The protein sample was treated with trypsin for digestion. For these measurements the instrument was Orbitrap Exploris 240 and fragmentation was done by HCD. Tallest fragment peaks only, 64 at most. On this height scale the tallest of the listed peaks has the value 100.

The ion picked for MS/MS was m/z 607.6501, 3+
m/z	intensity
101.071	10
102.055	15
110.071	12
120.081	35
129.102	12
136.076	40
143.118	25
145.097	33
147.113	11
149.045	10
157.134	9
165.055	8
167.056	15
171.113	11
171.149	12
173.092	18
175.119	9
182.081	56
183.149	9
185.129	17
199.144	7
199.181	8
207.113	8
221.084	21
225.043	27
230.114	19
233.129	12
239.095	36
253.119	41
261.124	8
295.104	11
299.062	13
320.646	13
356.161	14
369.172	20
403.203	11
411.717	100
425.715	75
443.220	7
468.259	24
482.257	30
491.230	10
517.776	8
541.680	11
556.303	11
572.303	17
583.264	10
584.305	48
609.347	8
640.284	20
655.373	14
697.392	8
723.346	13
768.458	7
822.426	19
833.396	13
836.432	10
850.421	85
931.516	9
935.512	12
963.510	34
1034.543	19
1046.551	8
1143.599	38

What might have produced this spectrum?
#1 TAGLTSFPDYLVLHMR	0.99

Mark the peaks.
175.12,y1
443.22,y3
556.30,y4
655.37,y5
768.46,y6
931.52,y7
1046.55,y8
1143.60,y9
572.30,y9²⁺
173.09,b2
230.11,b3
145.10,a2
110.07,imm(H)
120.08,imm(F)
136.08,imm(Y)

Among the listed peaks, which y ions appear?
y1, y3, y4, y5, y6, y7, y8 and y9.

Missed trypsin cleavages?
No, none.